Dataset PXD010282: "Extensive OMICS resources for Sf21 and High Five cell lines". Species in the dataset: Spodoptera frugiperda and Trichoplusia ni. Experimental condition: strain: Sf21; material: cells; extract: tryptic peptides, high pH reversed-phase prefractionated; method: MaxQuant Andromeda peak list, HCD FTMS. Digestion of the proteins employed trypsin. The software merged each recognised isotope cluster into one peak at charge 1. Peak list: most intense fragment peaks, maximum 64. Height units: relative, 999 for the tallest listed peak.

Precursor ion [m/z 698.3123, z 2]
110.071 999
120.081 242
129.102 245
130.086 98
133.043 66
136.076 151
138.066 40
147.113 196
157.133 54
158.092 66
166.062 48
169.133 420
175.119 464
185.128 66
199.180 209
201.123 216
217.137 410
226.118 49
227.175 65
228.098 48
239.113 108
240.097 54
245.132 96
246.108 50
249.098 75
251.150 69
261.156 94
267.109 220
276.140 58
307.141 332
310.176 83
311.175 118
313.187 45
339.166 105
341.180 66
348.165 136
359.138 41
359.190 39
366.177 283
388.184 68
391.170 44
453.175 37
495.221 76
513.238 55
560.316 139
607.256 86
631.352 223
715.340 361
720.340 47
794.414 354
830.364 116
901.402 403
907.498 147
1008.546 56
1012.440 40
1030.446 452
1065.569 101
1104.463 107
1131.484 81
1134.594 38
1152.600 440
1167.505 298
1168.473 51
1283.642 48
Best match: DIHEADYFTER (99%)
Modifications: none; Monoisotopic mass: 1394.6103 Da; Precursor mass error: -0.2 ppm; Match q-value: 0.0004; Measured neutral mass: 1394.610 Da; Residues whose order the peaks leave open: D1-I2, Y7-E10
Annotated peaks: 175.119 y1; 715.340 y5; 830.364 y6; 901.402 y7; 1030.446 y8; 1167.505 y9; 366.177 b3; 495.221 b4; 158.092 y1-NH3; 388.184 y3-NH3; 1012.440 y8-H2O; 348.165 b3-H2O; 201.123 a2; 239.113 internal-HE-CO; 249.098 internal-HE-H2O; 251.150 internal-IH; 267.109 internal-HE; 453.175 internal-HEAD; 110.071 imm(H); 120.081 imm(F); 136.076 imm(Y)